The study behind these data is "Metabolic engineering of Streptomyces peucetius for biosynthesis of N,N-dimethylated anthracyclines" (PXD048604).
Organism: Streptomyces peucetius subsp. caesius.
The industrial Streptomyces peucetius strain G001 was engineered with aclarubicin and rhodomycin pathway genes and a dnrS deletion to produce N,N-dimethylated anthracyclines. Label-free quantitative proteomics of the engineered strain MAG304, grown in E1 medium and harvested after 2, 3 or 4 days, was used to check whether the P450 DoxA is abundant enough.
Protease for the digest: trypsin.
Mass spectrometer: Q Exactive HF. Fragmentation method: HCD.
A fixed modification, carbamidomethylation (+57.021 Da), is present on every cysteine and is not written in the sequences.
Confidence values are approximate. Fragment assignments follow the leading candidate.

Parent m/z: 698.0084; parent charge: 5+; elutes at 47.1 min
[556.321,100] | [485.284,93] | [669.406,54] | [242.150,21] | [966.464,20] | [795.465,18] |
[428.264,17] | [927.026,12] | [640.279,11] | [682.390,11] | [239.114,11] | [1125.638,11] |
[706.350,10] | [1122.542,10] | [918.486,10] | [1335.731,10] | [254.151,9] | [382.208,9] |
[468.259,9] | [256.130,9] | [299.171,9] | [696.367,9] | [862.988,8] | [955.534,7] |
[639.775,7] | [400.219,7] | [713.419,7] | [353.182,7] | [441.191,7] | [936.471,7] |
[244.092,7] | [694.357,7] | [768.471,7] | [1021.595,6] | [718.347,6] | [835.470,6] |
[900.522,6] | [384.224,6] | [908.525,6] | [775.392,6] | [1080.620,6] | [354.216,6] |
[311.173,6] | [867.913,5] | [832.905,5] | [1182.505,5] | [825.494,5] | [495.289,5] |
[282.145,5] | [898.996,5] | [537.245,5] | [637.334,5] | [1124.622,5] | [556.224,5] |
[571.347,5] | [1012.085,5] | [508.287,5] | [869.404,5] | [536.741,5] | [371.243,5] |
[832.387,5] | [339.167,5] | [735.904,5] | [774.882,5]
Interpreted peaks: y_6 = 556.321, y_5 = 485.284, y_7 = 669.406, b_2 = 242.150, y_4 = 428.264, y_15 = 1335.731, internal GPV = 254.151, b_4-H2O = 382.208, y_5-NH3 = 468.259, internal PAS = 256.130, b_3 = 299.171, b_19^2 = 955.534, b_4 = 400.219, internal PASP = 353.182, y_8 = 768.471, internal KPAS = 384.224, y_10-H2O = 908.525, y_12 = 1080.620, y_3-NH3 = 354.216, internal GGPV = 311.173, y_9 = 825.494, b_5-H2O = 495.289, b_3-NH3 = 282.145, b_18^2 = 898.996, b_11-H2O = 1124.622, b_20^2 = 1012.085, y_3 = 371.243, b_14^2 = 735.904
Possible peptides:
  IQGTIPHPIQGEKAAGVVLLKPASPGTGVIAGGPVR, probability 90%
PTMs: none; Calculated mass: 3484.9882 Da; Precursor mass error: +5.0 ppm; Intensity explained: 61%; Order not shown by the fragments: I1-Q2, I5-A14, A15-V18, P22-S24, P25-T27, P34-R36